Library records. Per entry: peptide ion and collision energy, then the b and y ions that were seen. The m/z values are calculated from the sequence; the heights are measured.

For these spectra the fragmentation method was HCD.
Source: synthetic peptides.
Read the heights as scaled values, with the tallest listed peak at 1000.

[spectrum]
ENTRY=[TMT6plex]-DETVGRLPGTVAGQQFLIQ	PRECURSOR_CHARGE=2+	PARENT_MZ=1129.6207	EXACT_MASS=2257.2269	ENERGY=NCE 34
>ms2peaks
[147.08, 70] y(1)
[260.16, 50] y(2)
[345.20, 170] b(1)
[474.24, 90] b(2)
[575.29, 70] b(3)
[628.35, 40] b(10)++
[674.36, 60] b(4)
[677.88, 40] b(11)++
[713.40, 70] b(12)++
[731.38, 20] b(5)
[741.91, 60] b(13)++
[805.94, 320] b(14)++
[869.97, 1000] b(15)++
[887.48, 90] b(6)
[943.50, 810] b(16)++
[1000.04, 480] b(17)++
[1000.56, 420] b(7)
[1056.59, 150] b(18)++
[1154.64, 10] b(9)
[1255.68, 10] b(10)
[1354.75, 20] b(11)
[1425.79, 30] b(12)
[1482.81, 20] b(13)
[1584.89, 20] y(15)
[1610.87, 30] b(14)
[1738.93, 20] b(15)
[1914.04, 10] y(18)

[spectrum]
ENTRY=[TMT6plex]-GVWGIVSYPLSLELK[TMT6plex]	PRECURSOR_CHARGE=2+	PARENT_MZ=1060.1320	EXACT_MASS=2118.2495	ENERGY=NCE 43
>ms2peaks
[287.19, 630] b(1)
[376.28, 330] y(1)
[386.26, 630] b(2)
[489.36, 250] y(2)
[572.34, 330] b(3)
[618.40, 120] y(3)
[629.36, 1000] b(4)
[731.49, 70] y(4)
[742.44, 480] b(5)
[818.52, 100] y(5)
[841.51, 240] b(6)
[928.55, 190] b(7)
[931.60, 20] y(6)
[1028.66, 140] y(7)
[1091.61, 30] b(8)
[1191.72, 20] y(8)
[1278.75, 20] y(9)

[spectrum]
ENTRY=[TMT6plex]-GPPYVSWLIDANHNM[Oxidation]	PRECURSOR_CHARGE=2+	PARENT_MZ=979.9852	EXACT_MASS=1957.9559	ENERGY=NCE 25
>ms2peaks
[166.05, 50] y(1)
[280.10, 130] y(2)
[287.19, 200] b(1)
[384.24, 50] b(2)
[417.16, 450] y(3)
[531.20, 210] y(4)
[602.24, 530] y(5)
[644.36, 70] b(4)
[717.26, 330] y(6)
[743.43, 240] b(5)
[836.89, 230] y(14)++
[840.44, 630] b(13)++
[897.46, 1000] b(14)++
[1016.54, 140] b(7)
[1129.62, 180] b(8)
[1216.54, 70] y(10)
[1242.71, 270] b(9)
[1357.74, 220] b(10)
[1428.77, 80] b(11)
[1542.82, 100] b(12)

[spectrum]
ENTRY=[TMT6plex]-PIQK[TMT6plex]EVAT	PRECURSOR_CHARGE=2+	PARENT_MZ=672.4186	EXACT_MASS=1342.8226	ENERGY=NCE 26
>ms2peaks
[440.31, 110] b(2)
[463.32, 70] b(4)++
[527.84, 400] b(5)++
[568.37, 70] b(3)
[577.37, 820] b(6)++
[612.89, 1000] b(7)++
[776.47, 90] y(5)
[904.53, 140] y(6)
[1017.61, 50] y(7)

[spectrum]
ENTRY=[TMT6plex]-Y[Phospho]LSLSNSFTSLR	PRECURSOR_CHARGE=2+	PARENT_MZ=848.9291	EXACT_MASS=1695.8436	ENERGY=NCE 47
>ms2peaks
[175.12, 1000] y(1)
[288.20, 190] y(2)
[375.24, 120] y(3)
[473.20, 810] b(1)
[476.28, 110] y(4)
[586.28, 330] b(2)
[623.35, 90] y(5)
[673.32, 390] b(3)
[710.38, 80] y(6)
[786.40, 220] b(4)
[873.43, 60] b(5)
[911.46, 60] y(8)
[987.47, 90] b(6)
[1111.57, 70] y(10)

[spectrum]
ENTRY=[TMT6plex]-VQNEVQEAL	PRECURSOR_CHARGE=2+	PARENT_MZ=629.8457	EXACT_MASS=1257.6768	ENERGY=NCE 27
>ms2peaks
[132.10, 150] y(1)
[203.14, 200] y(2)
[329.24, 20] b(1)
[332.18, 70] y(3)
[457.30, 60] b(2)
[460.24, 60] y(4)
[571.34, 80] b(3)
[700.38, 670] b(4)
[799.45, 1000] b(5)
[927.51, 340] b(6)
[1056.55, 190] b(7)
[1127.59, 50] b(8)

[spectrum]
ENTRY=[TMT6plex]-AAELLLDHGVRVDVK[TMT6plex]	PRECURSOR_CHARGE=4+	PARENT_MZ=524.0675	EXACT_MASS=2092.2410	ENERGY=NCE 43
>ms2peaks
[301.21, 130] b(1)
[372.24, 240] b(2)
[376.28, 140] y(1)
[380.23, 40] y(8)+++
[423.27, 10] y(5)++
[472.81, 20] y(6)++
[475.34, 170] y(2)
[501.29, 1000] b(3)
[569.85, 370] y(8)++
[590.37, 80] y(3)
[614.37, 530] b(4)
[627.36, 90] y(9)++
[683.90, 70] y(10)++
[689.44, 60] y(4)
[727.46, 130] b(5)
[740.45, 20] y(11)++
[955.57, 40] b(7)

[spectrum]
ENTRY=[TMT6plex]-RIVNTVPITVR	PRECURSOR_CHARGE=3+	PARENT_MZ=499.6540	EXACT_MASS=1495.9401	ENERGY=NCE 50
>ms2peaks
[175.12, 1000] y(1)
[193.64, 380] b(1)++
[250.18, 50] b(2)++
[274.19, 100] y(2)
[299.72, 70] b(3)++
[356.74, 200] b(4)++
[375.24, 170] y(3)
[386.27, 230] b(1)
[407.26, 270] b(5)++
[456.80, 60] b(6)++
[488.32, 160] y(4)
[499.36, 50] b(2)
[505.32, 40] b(7)++
[585.37, 430] y(5)
[598.42, 70] b(3)
[684.44, 60] y(6)
[712.47, 130] b(4)
[813.51, 110] b(5)

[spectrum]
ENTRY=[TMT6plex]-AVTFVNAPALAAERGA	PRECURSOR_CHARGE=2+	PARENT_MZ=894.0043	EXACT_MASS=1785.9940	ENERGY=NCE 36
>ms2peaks
[301.21, 1000] b(1)
[400.28, 700] b(2)
[501.32, 540] b(3)
[503.26, 50] y(5)
[574.29, 90] y(6)
[648.39, 590] b(4)
[687.38, 40] y(7)
[747.46, 360] b(5)
[855.47, 460] y(9)
[861.50, 360] b(6)
[926.51, 210] y(10)
[932.54, 420] b(7)
[1040.55, 330] y(11)
[1100.63, 70] b(9)
[1139.62, 240] y(12)
[1286.69, 200] y(13)
[1387.73, 360] y(14)
[1486.80, 110] y(15)

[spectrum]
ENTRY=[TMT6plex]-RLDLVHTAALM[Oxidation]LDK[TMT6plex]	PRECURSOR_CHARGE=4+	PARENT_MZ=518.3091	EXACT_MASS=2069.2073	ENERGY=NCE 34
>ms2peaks
[302.70, 20] y(3)++
[307.69, 100] b(3)++
[321.87, 30] b(6)+++
[355.55, 130] b(7)+++
[364.24, 30] b(4)++
[376.21, 80] y(4)++
[376.28, 380] y(1)
[379.23, 260] b(8)+++
[402.91, 740] b(9)+++
[413.77, 30] b(5)++
[432.76, 20] y(5)++
[440.60, 160] b(10)+++
[482.30, 160] b(6)++
[489.62, 160] b(11)+++
[491.30, 670] y(2)
[532.82, 90] b(7)++
[565.65, 10] b(13)+++
[568.34, 330] b(8)++
[603.86, 950] b(9)++
[604.39, 1000] y(3)
[614.38, 50] b(3)
[660.40, 300] b(10)++
[733.92, 100] b(11)++
[751.42, 90] y(4)
[826.53, 20] b(5)
[864.51, 10] y(5)

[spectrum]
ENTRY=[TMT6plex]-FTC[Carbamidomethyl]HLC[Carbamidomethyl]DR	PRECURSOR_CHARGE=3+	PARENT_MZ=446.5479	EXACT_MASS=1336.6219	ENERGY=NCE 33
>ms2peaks
[175.12, 400] y(1)
[282.13, 20] y(4)++
[290.15, 80] y(2)
[350.66, 270] y(5)++
[377.24, 160] b(1)
[388.19, 360] b(4)++
[430.68, 40] y(6)++
[444.73, 90] b(5)++
[450.18, 930] y(3)
[478.29, 340] b(2)
[481.20, 60] y(7)++
[524.75, 30] b(6)++
[563.26, 1000] y(4)
[582.26, 70] b(7)++
[638.32, 670] b(3)
[700.32, 180] y(5)
[775.38, 90] b(4)
[860.35, 30] y(6)
[961.40, 30] y(7)

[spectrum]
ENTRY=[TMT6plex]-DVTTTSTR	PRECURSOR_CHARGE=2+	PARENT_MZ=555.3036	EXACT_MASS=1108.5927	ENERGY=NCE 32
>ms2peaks
[175.12, 1000] y(1)
[345.20, 620] b(1)
[444.27, 140] b(2)
[545.31, 310] b(3)
[646.36, 340] b(4)
[666.34, 400] y(6)
[747.41, 590] b(5)
[765.41, 810] y(7)
[834.44, 480] b(6)
[935.49, 390] b(7)

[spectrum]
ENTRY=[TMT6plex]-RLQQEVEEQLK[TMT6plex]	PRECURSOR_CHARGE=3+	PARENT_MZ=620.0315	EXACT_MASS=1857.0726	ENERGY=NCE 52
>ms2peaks
[193.64, 280] b(1)++
[250.18, 50] b(2)++
[314.21, 210] b(3)++
[376.28, 1000] y(1)
[378.24, 200] b(4)++
[386.27, 290] b(1)
[442.76, 540] b(5)++
[489.36, 280] y(2)
[492.30, 60] b(6)++
[499.36, 330] b(2)
[556.82, 60] b(7)++
[617.42, 50] y(3)
[627.41, 220] b(3)
[746.46, 30] y(4)
[755.47, 80] b(4)
[875.50, 20] y(5)
[884.52, 140] b(5)
[983.58, 20] b(6)
[1112.63, 30] b(7)
[1241.67, 10] b(8)

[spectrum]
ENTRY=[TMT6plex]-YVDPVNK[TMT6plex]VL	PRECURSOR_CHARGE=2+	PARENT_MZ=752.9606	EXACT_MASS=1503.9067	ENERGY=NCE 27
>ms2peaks
[393.23, 180] b(1)
[492.30, 150] b(2)
[588.43, 20] y(3)
[607.33, 1000] b(3)
[637.88, 180] b(7)++
[687.41, 410] b(8)++
[702.47, 30] y(4)
[803.45, 20] b(5)
[898.59, 420] y(6)
[1013.62, 50] y(7)
[1112.69, 40] y(8)